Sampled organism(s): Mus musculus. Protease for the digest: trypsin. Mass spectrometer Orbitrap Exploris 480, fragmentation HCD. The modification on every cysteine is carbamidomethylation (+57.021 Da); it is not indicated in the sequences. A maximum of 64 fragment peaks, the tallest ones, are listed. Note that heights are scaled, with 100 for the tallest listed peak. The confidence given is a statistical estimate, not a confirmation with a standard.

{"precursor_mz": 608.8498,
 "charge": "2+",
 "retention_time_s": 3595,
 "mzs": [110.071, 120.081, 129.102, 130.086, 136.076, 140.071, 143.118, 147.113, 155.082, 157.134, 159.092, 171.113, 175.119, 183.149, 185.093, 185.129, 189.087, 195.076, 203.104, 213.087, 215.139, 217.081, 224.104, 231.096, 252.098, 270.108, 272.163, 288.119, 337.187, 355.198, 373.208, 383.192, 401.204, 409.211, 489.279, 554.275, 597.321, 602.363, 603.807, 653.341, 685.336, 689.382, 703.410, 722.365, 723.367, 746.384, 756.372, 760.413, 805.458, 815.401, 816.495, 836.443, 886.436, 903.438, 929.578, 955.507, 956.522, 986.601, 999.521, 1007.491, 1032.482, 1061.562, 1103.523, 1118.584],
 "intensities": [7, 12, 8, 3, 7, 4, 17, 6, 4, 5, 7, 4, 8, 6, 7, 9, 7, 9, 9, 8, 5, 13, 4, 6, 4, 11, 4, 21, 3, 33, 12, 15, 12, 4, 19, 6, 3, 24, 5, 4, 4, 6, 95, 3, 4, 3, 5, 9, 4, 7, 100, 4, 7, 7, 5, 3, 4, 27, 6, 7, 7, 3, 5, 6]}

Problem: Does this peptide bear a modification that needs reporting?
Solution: None.

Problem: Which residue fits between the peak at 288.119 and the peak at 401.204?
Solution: Difference 113.085, in line with leucine or isoleucine (L/I) (residue mass 113.084).

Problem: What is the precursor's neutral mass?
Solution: Neutral mass: 1215.685 Da; formula: (m/z − 1.00728) × 2.

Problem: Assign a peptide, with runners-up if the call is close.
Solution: ETGIITLSNLR
Confidence in the match: 0.99
Competing matches: n/a

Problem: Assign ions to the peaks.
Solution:
143.118  int GI-CO
171.113  int GI
175.119  y1+
203.104  a2+
213.087  b2-H2O+
215.139  int IT
231.096  b2+
270.108  b3-H2O+
272.163  int TGI
288.119  b3+
373.208  a4+
383.192  b4-H2O+
401.204  b4+
489.279  y4+
597.321  b6-H2O+
602.363  y5+
703.410  y6+
816.495  y7+
929.578  y8+
986.601  y9+
Probably mixed in: IAEFAFEYAR (2+), giving b2+ 185.129, y5+ 685.336, y6+ 756.372, y7+ 903.438, y8+ 1032.482, y9+ 1103.523